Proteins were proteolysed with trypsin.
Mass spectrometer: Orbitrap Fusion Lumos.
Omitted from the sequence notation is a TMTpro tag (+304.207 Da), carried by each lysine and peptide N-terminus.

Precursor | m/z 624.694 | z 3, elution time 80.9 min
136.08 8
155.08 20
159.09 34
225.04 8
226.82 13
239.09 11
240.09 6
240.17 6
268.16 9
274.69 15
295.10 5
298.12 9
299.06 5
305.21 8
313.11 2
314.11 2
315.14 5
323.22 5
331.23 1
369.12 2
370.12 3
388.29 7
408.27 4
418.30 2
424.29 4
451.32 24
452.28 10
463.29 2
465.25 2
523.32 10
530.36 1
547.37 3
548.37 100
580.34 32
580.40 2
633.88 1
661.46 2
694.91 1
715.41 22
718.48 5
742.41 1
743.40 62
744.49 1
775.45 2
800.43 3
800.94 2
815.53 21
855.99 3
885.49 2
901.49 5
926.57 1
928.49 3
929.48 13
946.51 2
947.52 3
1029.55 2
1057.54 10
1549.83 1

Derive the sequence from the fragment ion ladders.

For the precursor at m/z 624.694 in charge state 3+, the neutral mass is 1871.060 Da.

From a start of water plus a proton (19.018), the y ions read from the C-terminal end:
y1 451.32: +432.30 = K(+304.21)
y2 548.37: +97.05 = P
y3 661.46: +113.09 = L/I
y4 718.48: +57.02 = G
y5 815.53: +97.05 = P
The gap from the last y ion to the whole peptide (MH+) is 1056.54, which corresponds to an unread stretch

The b ladder begins at 1.007 (a proton) and is read from the N-terminus:
b1 452.28: +451.27 = F with the terminal +304.21
b2 523.32: +71.04 = A
b3 580.34: +57.02 = G
b4 743.40: +163.06 = Y
b5 929.48: +186.08 = W
b6 1057.54: +128.06 = Q

With a calculated mass of 1871.059 Da, FAGYWQPGLPK is the matched peptide. Telling L from I takes more than these masses.

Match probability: 0.99
Ion assignments: y1 451.32 | y2 548.37 | y2^2+ 274.69 | y3 661.46 | y3^2+ 331.23 | y4 718.48 | y5 815.53 | y5^2+ 408.27 | b1 452.28 | b2 523.32 | b3 580.34 | b4 743.40 | b5 929.48 | b6 1057.54 | y2-18 530.36 | y6-17 926.57 | a1 424.29 | a4 715.41 | a5 901.49 | a6 1029.55 | PG internal 155.08 | PGL internal 268.16 | WQ internal 315.14 | imm. Y 136.08 | imm. W 159.09 | tag ion 305.21